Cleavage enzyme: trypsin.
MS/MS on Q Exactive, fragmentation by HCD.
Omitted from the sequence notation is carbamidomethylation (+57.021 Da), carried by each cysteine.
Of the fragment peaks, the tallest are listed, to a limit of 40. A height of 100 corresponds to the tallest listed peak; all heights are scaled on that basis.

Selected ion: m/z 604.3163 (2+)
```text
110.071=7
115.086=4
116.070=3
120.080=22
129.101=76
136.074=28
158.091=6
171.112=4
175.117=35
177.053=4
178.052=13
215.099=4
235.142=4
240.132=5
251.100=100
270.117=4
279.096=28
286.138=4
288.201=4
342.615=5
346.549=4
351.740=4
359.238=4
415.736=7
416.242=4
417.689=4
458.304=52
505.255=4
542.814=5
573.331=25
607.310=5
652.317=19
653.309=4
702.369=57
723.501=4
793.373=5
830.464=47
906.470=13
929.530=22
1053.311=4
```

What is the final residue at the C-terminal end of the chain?
Arginine (R).

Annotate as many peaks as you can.
immonium Y (136.074), y1-NH3+ (158.091), int VA (171.112), y1+ (175.117), int DV (215.099), a2+ (251.100), b2+ (279.096), int DVA (286.138), y2+ (288.201), y3+ (359.238), y7++ (415.736), y4+ (458.304), y5+ (573.331), y6+ (702.369), y7+ (830.464), y8+ (929.530)

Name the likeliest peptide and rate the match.
DYVKEDVAIR - very high, 99%